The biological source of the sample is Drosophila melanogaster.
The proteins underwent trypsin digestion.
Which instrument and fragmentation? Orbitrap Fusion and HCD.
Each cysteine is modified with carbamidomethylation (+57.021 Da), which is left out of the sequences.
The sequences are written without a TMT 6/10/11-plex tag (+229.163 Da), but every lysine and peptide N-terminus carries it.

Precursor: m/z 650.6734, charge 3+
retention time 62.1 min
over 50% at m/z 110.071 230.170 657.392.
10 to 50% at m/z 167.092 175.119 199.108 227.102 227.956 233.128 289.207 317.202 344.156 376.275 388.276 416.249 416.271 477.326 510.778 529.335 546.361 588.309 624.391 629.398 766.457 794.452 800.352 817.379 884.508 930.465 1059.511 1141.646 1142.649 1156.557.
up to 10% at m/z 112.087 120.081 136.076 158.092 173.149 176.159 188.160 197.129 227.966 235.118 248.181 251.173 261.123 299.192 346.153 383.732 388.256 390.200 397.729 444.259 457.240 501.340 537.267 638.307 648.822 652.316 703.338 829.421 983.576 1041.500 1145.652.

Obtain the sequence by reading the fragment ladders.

The precursor is at m/z 650.6734, its charge is 3+, and its neutral mass is 1948.998 Da.

y ladder (C-terminus first), start = water + proton (19.018):
y1 175.119: +156.101 = R
y(n) 588.309: +413.190 = residues not identified by this step
y(n) 703.338: +115.029 = D
y(n) 817.379: +114.041 = N
y(n) 930.465: +113.086 = L/I
y(n) 1059.511: +129.046 = E
y(n) 1156.557: +97.046 = P
Interval from the last y ion to the full peptide (MH+): 793.45 = residues not identified by this step

Stepping through the b ions from the N-terminus, beginning from a proton (1.007):
b1 416.249: +415.242 = W with the terminal +229.16
b2 529.335: +113.086 = L/I
b3 657.392: +128.057 = Q
b4 794.452: +137.060 = H

The steps fix WLQHPELND<gap 413.190>R, where a mass stands for residues that they leave open. Read L as L or I.

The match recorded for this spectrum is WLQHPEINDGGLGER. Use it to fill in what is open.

GGLGE weighs 413.191, for the gap of 413.190.
Total: 1948.996 Da calculated, 1948.998 Da from the precursor.

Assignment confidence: very strong
Fragment ions:
mz,ion
110.07,H immonium
112.09,R-NH3 immonium
158.09,y1-NH3
175.12,y1
199.11,internal PE-CO
227.10,internal PE
230.17,tag ion
235.12,internal HP
344.16,y3-NH3
388.26,a1
397.73,b4++
416.25,b1
457.24,y4-NH3
501.34,a2
510.78,b6++
529.34,b2
588.31,y6
629.40,a3
638.31,y12-H2O++
657.39,b3
703.34,y7
766.46,a4
794.45,b4
800.35,y8-NH3
817.38,y8
930.47,y9
1041.50,y10-H2O
1059.51,y10
1156.56,y11